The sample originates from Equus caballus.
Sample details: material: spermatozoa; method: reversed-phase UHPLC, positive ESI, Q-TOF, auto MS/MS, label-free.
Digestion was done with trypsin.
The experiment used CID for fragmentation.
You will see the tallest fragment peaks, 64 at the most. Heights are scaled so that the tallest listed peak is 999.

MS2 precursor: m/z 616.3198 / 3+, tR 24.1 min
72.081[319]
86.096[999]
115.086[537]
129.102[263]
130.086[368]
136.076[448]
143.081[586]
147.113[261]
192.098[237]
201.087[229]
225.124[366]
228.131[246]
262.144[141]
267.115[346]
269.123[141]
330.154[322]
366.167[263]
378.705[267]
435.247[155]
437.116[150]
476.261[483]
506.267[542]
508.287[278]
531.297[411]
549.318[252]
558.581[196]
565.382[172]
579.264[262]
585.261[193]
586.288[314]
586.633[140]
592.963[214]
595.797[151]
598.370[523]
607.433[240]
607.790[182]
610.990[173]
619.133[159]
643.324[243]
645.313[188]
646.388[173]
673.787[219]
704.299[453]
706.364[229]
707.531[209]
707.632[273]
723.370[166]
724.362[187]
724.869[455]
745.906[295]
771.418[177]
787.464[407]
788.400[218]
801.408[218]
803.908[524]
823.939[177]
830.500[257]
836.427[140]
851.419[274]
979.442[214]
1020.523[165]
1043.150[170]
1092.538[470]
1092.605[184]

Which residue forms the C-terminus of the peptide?
K, that is, lysine.

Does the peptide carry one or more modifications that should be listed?
No, nothing to report.

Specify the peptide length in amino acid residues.
17 residues.

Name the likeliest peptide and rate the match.
AAEKGYSVGDLLHEVMK
Posterior probability: 99%

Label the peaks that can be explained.
72.08: imm V, 86.10: imm L/I, 115.09: a2, 129.10: y1-H2O, 130.09: y1-NH3, 136.08: imm Y, 143.08: b2, 147.11: y1, 192.10: b4-NH3^2+, 378.71: y6^2+, 435.25: y7^2+, 506.27: y4, 643.32: y5, 724.36: y13^2+, 788.40: y14^2+